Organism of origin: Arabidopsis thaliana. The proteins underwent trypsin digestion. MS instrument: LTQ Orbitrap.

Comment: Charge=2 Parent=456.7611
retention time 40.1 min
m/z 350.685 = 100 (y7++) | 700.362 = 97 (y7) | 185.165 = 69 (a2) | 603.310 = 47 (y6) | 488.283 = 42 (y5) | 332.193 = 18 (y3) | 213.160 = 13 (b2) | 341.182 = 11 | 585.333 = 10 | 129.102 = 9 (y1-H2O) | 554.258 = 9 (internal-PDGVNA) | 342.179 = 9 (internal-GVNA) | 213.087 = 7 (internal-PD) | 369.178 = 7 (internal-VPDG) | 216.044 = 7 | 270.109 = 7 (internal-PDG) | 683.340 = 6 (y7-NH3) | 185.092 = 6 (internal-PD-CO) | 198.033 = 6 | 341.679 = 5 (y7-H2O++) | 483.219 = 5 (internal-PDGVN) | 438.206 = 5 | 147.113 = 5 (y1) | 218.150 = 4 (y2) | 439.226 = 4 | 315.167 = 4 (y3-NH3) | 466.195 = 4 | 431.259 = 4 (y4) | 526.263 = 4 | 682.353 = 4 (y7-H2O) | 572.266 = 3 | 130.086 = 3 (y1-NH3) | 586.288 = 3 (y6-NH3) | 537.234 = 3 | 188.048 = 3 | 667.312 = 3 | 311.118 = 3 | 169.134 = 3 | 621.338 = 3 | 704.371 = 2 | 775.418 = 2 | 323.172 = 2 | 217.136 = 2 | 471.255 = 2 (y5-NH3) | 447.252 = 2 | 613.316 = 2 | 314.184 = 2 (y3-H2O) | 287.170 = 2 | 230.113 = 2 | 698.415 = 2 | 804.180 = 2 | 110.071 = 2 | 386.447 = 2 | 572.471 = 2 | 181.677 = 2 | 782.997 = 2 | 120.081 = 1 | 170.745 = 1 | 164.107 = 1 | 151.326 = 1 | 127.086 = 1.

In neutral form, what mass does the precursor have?
Evaluating 2 × (m/z − 1.00728) gives 911.508 Da.

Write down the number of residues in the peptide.
Residues: 9.

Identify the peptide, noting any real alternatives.
* IVPDGVNAK: 99%

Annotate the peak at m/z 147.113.
The signal at m/z 147.113 is annotated y1: the last residue (K), charge 1+.